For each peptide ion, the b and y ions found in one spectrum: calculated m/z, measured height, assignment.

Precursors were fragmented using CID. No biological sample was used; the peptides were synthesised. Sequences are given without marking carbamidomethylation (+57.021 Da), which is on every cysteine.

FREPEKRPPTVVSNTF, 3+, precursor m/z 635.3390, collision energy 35
m/z:267.134; relInt:7; ann:y2
m/z:433.219; relInt:7; ann:b3
m/z:468.209; relInt:2; ann:y4
m/z:472.259; relInt:10; ann:b7++
m/z:559.304; relInt:2; ann:y10++
m/z:567.277; relInt:2; ann:y5
m/z:569.312; relInt:5; ann:b9++
m/z:619.836; relInt:2; ann:b10++
m/z:623.351; relInt:21; ann:y11++
m/z:659.315; relInt:15; ann:b5
m/z:669.370; relInt:11; ann:b11++
m/z:718.904; relInt:51; ann:b12++
m/z:736.399; relInt:3; ann:y13++
m/z:762.420; relInt:14; ann:b13++
m/z:787.410; relInt:1; ann:b6
m/z:819.442; relInt:100; ann:b14++
m/z:869.965; relInt:65; ann:b15++
m/z:878.971; relInt:4; ann:y15++
m/z:943.511; relInt:1; ann:b7
m/z:961.499; relInt:2; ann:y9

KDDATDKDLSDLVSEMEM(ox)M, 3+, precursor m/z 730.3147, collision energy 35
m/z:244.129; relInt:1; ann:b2
m/z:297.094; relInt:10; ann:y2
m/z:426.136; relInt:5; ann:y3
m/z:430.193; relInt:2; ann:b4
m/z:445.199; relInt:2; ann:b8++
m/z:501.741; relInt:4; ann:b9++
m/z:531.241; relInt:3; ann:b5
m/z:545.257; relInt:4; ann:b10++
m/z:557.177; relInt:13; ann:y4
m/z:602.770; relInt:7; ann:b11++
m/z:646.268; relInt:5; ann:b6
m/z:659.312; relInt:20; ann:b12++
m/z:686.219; relInt:10; ann:y5
m/z:708.846; relInt:100; ann:b13++
m/z:752.362; relInt:13; ann:b14++
m/z:772.338; relInt:2; ann:y13++
m/z:773.251; relInt:37; ann:y6
m/z:774.363; relInt:15; ann:b7
m/z:816.884; relInt:49; ann:b15++
m/z:829.852; relInt:2; ann:y14++
m/z:872.320; relInt:9; ann:y7
m/z:880.375; relInt:3; ann:y15++
m/z:882.404; relInt:48; ann:b16++
m/z:889.390; relInt:4; ann:b8
m/z:915.894; relInt:2; ann:y16++
m/z:946.925; relInt:86; ann:b17++
m/z:973.407; relInt:4; ann:y17++
m/z:985.404; relInt:4; ann:y8
m/z:1002.474; relInt:4; ann:b9
m/z:1020.443; relInt:93; ann:b18++
m/z:1030.921; relInt:3; ann:y18++
m/z:1089.506; relInt:1; ann:b10
m/z:1100.431; relInt:2; ann:y9
m/z:1187.463; relInt:2; ann:y10

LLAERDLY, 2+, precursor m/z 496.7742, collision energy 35
m/z:182.081; relInt:14; ann:y1
m/z:227.175; relInt:28; ann:b2
m/z:295.165; relInt:2; ann:y2
m/z:298.213; relInt:3; ann:b3
m/z:349.695; relInt:4; ann:b6++
m/z:383.690; relInt:4; ann:y6++
m/z:406.237; relInt:7; ann:b7++
m/z:427.255; relInt:2; ann:b4
m/z:440.232; relInt:7; ann:y7++
m/z:566.293; relInt:4; ann:y4
m/z:583.356; relInt:2; ann:b5
m/z:695.336; relInt:12; ann:y5
m/z:698.383; relInt:5; ann:b6
m/z:766.373; relInt:100; ann:y6
m/z:811.467; relInt:33; ann:b7
m/z:879.457; relInt:5; ann:y7

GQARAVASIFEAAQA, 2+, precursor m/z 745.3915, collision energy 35
m/z:218.114; relInt:2; ann:y2
m/z:289.151; relInt:4; ann:y3
m/z:360.188; relInt:3; ann:y4
m/z:413.226; relInt:8; ann:b4
m/z:484.263; relInt:2; ann:b5
m/z:489.230; relInt:5; ann:y5
m/z:501.280; relInt:2; ann:b10++
m/z:565.801; relInt:5; ann:b11++
m/z:583.331; relInt:10; ann:b6
m/z:601.320; relInt:24; ann:b12++
m/z:617.333; relInt:2; ann:y12++
m/z:636.299; relInt:17; ann:y6
m/z:636.838; relInt:42; ann:b13++
m/z:652.852; relInt:5; ann:y13++
m/z:654.368; relInt:11; ann:b7
m/z:700.868; relInt:100; ann:b14++
m/z:716.881; relInt:3; ann:y14++
m/z:836.415; relInt:5; ann:y8
m/z:854.484; relInt:24; ann:b9
m/z:907.452; relInt:5; ann:y9
m/z:1001.553; relInt:11; ann:b10
m/z:1130.595; relInt:11; ann:b11
m/z:1201.632; relInt:14; ann:b12
m/z:1272.670; relInt:23; ann:b13

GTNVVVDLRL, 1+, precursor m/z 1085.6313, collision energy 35
m/z:401.287; relInt:100; ann:y3
m/z:471.256; relInt:5; ann:b5
m/z:516.314; relInt:5; ann:y4
m/z:570.325; relInt:5; ann:b6
m/z:685.352; relInt:2; ann:b7
m/z:798.436; relInt:5; ann:b8
m/z:813.519; relInt:8; ann:y7
m/z:927.562; relInt:8; ann:y8
m/z:954.537; relInt:45; ann:b9

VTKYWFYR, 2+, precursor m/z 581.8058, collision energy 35
m/z:175.119; relInt:4; ann:y1
m/z:201.123; relInt:5; ann:b2
m/z:246.644; relInt:2; ann:b4++
m/z:329.218; relInt:8; ann:b3
m/z:338.182; relInt:9; ann:y2
m/z:417.700; relInt:2; ann:y5++
m/z:481.748; relInt:100; ann:y6++
m/z:485.251; relInt:18; ann:y3
m/z:492.282; relInt:28; ann:b4
m/z:494.750; relInt:2; ann:b7++
m/z:532.272; relInt:42; ann:y7++
m/z:671.330; relInt:61; ann:y4
m/z:678.361; relInt:4; ann:b5
m/z:825.429; relInt:3; ann:b6
m/z:834.393; relInt:96; ann:y5
m/z:962.488; relInt:22; ann:y6
m/z:988.493; relInt:4; ann:b7
m/z:1063.536; relInt:2; ann:y7

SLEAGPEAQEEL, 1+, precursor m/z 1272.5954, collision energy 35
m/z:458.225; relInt:3; ann:b5
m/z:518.246; relInt:7; ann:y4
m/z:555.277; relInt:7; ann:b6
m/z:589.283; relInt:5; ann:y5
m/z:684.320; relInt:19; ann:b7
m/z:755.357; relInt:20; ann:b8
m/z:815.378; relInt:61; ann:y7
m/z:872.400; relInt:87; ann:y8
m/z:883.416; relInt:39; ann:b9
m/z:943.437; relInt:60; ann:y9
m/z:1012.458; relInt:58; ann:b10
m/z:1072.479; relInt:34; ann:y10
m/z:1141.501; relInt:100; ann:b11

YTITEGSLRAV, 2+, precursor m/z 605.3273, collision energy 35
m/z:189.123; relInt:9; ann:y2
m/z:265.118; relInt:21; ann:b2
m/z:345.224; relInt:26; ann:y3
m/z:366.206; relInt:1; ann:y7++
m/z:378.202; relInt:3; ann:b3
m/z:416.730; relInt:4; ann:y8++
m/z:458.309; relInt:19; ann:y4
m/z:473.272; relInt:24; ann:y9++
m/z:479.250; relInt:15; ann:b4
m/z:511.269; relInt:65; ann:b9++
m/z:523.796; relInt:8; ann:y10++
m/z:545.341; relInt:22; ann:y5
m/z:546.788; relInt:100; ann:b10++
m/z:665.314; relInt:7; ann:b6
m/z:731.405; relInt:47; ann:y7
m/z:752.346; relInt:4; ann:b7
m/z:832.452; relInt:92; ann:y8
m/z:865.430; relInt:7; ann:b8
m/z:945.536; relInt:53; ann:y9
m/z:1021.531; relInt:58; ann:b9
m/z:1046.584; relInt:3; ann:y10
m/z:1092.568; relInt:8; ann:b10

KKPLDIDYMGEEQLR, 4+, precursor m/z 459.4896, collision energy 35
m/z:175.119; relInt:9; ann:y1
m/z:208.634; relInt:1; ann:y3++
m/z:273.156; relInt:7; ann:y4++
m/z:288.203; relInt:14; ann:y2
m/z:325.183; relInt:1; ann:b8+++
m/z:337.677; relInt:6; ann:y5++
m/z:348.226; relInt:5; ann:b6++
m/z:366.188; relInt:18; ann:y6++
m/z:368.863; relInt:8; ann:b9+++
m/z:387.871; relInt:22; ann:b10+++
m/z:405.740; relInt:2; ann:b7++
m/z:416.262; relInt:29; ann:y3
m/z:431.708; relInt:39; ann:y7++
m/z:473.899; relInt:18; ann:b12+++
m/z:487.271; relInt:53; ann:b8++
m/z:516.585; relInt:12; ann:b13+++
m/z:545.304; relInt:48; ann:y4
m/z:552.792; relInt:100; ann:b9++
m/z:554.280; relInt:19; ann:b14+++
m/z:581.302; relInt:61; ann:b10++
m/z:582.361; relInt:11; ann:b5
m/z:645.824; relInt:60; ann:b11++
m/z:674.347; relInt:7; ann:y5
m/z:695.445; relInt:3; ann:b6
m/z:710.345; relInt:9; ann:b12++
m/z:731.368; relInt:18; ann:y6
m/z:774.374; relInt:4; ann:b13++

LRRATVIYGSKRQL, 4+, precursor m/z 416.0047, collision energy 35
m/z:213.650; relInt:3; ann:b3++
m/z:260.160; relInt:1; ann:y2
m/z:299.693; relInt:3; ann:b5++
m/z:316.198; relInt:5; ann:y5++
m/z:344.709; relInt:4; ann:y6++
m/z:349.227; relInt:10; ann:b6++
m/z:355.213; relInt:6; ann:y9+++
m/z:405.769; relInt:34; ann:b7++
m/z:426.294; relInt:6; ann:b3
m/z:467.953; relInt:12; ann:b12+++
m/z:482.782; relInt:5; ann:y8++
m/z:487.301; relInt:9; ann:b8++
m/z:497.331; relInt:5; ann:b4
m/z:510.639; relInt:34; ann:b13+++
m/z:515.811; relInt:19; ann:b9++
m/z:516.642; relInt:100; ann:y13+++
m/z:532.317; relInt:6; ann:y9++
m/z:544.357; relInt:5; ann:y4
m/z:559.327; relInt:9; ann:b10++
m/z:582.840; relInt:3; ann:y10++
m/z:618.359; relInt:3; ann:y11++
m/z:631.389; relInt:4; ann:y5
m/z:688.410; relInt:5; ann:y6